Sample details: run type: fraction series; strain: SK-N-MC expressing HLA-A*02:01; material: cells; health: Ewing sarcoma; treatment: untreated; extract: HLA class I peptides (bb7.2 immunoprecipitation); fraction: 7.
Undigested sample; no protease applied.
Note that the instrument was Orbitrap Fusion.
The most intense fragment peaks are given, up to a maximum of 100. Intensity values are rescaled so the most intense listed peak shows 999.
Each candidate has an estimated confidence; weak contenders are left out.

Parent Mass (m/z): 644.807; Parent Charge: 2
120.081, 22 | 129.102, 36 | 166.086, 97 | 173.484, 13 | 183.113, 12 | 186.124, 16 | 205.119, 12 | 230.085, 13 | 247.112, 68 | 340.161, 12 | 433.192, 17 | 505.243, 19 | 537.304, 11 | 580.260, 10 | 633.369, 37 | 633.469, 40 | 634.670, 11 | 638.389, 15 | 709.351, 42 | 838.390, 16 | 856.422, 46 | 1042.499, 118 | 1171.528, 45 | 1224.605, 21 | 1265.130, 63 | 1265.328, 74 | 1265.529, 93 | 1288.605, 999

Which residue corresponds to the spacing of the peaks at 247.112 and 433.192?
Here the gap is 186.080, a match for tryptophan (W) with its residue mass of 186.079.

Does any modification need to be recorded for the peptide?
Yes, this peptide carries oxidation on M2.

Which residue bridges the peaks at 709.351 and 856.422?
A difference of 147.071 is observed; it matches phenylalanine (F), residue mass 147.068.

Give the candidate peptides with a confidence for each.
VM(ox)WFGDGKFSV
Estimated probability: 0.99

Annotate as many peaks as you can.
205.119 is y2; 537.304 is y5; 709.351 is y7; 856.422 is y8; 1042.499 is y9; 247.112 is b2; 433.192 is b3; 580.260 is b4; 1171.528 is b10; 183.113 is b2-64; 1288.605 is p; 120.081 is Imm-F

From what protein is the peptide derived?
DNA (cytosine-5)-methyltransferase 3A (DNMT3A, Q9Y6K1), residues 328 to 338.

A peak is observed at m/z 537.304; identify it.
You are looking at y5 at m/z 537.304, which corresponds to the last 5 residues (GKFSV), charge 1+.